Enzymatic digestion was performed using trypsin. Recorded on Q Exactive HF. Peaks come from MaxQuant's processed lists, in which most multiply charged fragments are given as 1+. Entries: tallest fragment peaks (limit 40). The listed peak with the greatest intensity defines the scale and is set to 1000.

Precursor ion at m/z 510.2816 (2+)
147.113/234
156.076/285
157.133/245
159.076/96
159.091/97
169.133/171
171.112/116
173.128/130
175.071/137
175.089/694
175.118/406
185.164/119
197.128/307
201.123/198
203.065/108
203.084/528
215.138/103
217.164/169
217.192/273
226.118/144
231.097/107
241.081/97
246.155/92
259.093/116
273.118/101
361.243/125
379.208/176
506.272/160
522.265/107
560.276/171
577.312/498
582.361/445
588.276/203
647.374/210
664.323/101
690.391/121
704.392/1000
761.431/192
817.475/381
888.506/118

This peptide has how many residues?
Residue count: 11.

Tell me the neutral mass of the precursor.
The neutral mass is 1018.549 Da, from (m/z − 1.00728) × 2.

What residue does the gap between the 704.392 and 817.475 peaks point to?
The distance between the peaks is 113.083, which fits the residue mass of leucine or isoleucine (L/I), 113.084.

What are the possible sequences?
MALGGGTATLK (99%)

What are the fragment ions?
704.39 -> y8 | 175.09 -> a2 | 203.08 -> b2 | 817.48 -> y9 | 147.11 -> y1 | 647.37 -> y7 | 588.28 -> b7 | 361.24 -> y3 | 888.51 -> y10 | 273.12 -> internal-GGGT